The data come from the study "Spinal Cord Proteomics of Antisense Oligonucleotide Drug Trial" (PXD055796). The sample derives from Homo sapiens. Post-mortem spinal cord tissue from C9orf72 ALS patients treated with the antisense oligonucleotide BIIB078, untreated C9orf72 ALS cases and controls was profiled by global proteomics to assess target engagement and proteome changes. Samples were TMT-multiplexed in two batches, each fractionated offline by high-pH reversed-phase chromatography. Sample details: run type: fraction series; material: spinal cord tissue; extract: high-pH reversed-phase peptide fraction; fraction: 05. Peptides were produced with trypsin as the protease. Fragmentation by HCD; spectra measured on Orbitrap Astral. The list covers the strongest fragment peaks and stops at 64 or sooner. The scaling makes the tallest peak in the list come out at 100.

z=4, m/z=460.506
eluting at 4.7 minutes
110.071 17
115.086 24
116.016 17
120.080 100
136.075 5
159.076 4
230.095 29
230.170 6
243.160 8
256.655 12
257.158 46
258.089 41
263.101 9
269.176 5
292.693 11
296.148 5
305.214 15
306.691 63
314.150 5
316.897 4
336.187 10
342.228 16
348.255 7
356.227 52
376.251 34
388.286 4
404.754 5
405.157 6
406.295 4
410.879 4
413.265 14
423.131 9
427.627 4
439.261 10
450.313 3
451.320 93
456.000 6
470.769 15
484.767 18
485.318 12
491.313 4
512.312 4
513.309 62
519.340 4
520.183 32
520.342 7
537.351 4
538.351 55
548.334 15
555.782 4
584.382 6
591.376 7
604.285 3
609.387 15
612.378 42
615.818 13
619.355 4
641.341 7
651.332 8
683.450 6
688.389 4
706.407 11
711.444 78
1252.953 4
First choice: [TMTpro]-AHVVPC[Carbamidomethyl]FDASK[TMTpro]
Probability: 0.99
Other candidates: nothing close
Modified residues: a TMTpro tag on the N-terminus, carbamidomethylation on C6 and a TMTpro tag on K11
Matched intensity: 79%
Bonds covered: 9 of 10
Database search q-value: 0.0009
Precursor neutral mass: 1837.995 Da
Peak assignments:
ion	m/z
y1	451.320
y2	538.351
y3	609.387
b1	376.251
b2	513.309
b2++	257.158
b3	612.378
b3++	306.691
b4	711.444
b4++	356.227
b5++	404.754
b6++	484.767
b8++	615.818
b9++	651.332
y2-H2O	520.342
y3-H2O	591.376
y4-H2O	706.407
y7-H2O++	555.782
a1	348.255
a2	485.318
a3	584.382
a4	683.450
precursor-H2O++++	456.000
AS internal	159.076
PC[Carbamidomethyl]-CO internal	230.095
PC[Carbamidomethyl] internal	258.089
FD internal	263.101
PC[Carbamidomethyl]F internal	405.157
C[Carbamidomethyl]FD internal	423.131
PC[Carbamidomethyl]FD internal	520.183
H immonium	110.071
F immonium	120.080
whole tag	305.214